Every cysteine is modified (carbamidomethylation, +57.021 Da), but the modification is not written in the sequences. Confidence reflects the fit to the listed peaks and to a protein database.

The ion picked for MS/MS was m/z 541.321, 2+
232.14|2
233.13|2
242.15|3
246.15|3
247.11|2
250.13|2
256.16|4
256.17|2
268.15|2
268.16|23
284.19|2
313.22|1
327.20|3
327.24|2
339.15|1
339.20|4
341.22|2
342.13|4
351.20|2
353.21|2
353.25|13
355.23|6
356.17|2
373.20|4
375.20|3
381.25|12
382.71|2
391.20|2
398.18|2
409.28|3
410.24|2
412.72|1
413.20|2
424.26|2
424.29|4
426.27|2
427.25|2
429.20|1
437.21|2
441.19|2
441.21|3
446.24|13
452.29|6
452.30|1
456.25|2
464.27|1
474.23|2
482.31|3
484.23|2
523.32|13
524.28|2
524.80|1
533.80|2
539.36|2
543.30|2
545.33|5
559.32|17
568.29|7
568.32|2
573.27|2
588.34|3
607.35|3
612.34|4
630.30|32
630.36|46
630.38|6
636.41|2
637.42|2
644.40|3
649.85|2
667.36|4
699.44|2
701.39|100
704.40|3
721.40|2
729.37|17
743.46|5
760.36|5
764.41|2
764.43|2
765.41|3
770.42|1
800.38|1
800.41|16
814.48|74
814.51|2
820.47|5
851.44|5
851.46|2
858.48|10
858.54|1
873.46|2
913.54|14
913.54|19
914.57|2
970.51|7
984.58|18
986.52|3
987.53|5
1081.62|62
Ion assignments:
246.15	y2
256.17	internal-IAA
268.16	b3
327.20	internal-AAIA
351.20	y7++
353.25	a4
355.23	internal-AVIA
375.20	y3
381.25	b4
424.29	a5
446.24	y4
452.29	b5
523.32	b6
559.32	y5
612.34	y6-H2O
630.36	y6
636.41	b7
701.39	y7
814.48	y8
913.54	y9
984.58	y10
Putative peptide: PAVIAAIAEAR - 0.99
Mods: none
Chemical formula: C48H84N14O14
Calculated mass: 1080.6291 Da
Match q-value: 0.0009
Organism: Caulobacter vibrioides
Neutral mass: 1080.627 Da

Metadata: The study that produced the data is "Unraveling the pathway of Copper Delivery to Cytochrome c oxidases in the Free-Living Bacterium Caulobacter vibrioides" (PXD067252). Species of origin: Caulobacter vibrioides NA1000. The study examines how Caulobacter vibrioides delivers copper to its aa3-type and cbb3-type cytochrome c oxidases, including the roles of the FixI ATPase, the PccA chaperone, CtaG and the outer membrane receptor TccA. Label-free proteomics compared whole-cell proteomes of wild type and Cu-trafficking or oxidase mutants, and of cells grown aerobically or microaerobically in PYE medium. Sample details: strain: NA1000; material: whole cells. Peptides were produced with trypsin as the protease. Note that the instrument was timsTOF Pro.